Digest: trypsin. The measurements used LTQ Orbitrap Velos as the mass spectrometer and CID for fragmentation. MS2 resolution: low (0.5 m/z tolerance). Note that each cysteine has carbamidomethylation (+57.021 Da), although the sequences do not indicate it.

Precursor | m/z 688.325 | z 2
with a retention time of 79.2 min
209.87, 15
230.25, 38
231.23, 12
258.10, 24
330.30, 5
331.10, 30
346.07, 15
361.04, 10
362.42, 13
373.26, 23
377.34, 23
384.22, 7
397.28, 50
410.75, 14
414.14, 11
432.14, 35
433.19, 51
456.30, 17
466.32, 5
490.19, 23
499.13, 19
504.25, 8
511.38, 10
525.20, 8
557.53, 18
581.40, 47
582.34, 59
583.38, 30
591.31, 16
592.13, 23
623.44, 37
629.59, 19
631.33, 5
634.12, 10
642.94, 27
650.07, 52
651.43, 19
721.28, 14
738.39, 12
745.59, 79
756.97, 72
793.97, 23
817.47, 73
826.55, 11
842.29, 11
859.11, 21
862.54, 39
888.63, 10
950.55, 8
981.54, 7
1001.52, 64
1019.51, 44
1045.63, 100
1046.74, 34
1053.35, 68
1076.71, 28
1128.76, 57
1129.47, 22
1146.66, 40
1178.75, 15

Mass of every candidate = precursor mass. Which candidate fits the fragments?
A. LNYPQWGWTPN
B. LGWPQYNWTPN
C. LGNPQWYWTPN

B (LGWPQYNWTPN). Ion matches (b and y): 6 for A, 10 for B and 5 for C.

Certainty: 99%
Annotation:
* 230.25 = y(2)+
* 331.10 = y(3)+
* 582.34 = b(5)+
* 631.33 = y(5)+
* 745.59 = b(6)+
* 1019.51 = y(8)+
* 1045.63 = b(8)+
* 1046.74 = b(8)+ iso1
* 1129.47 = b(9)-NH3+
* 1146.66 = b(9)+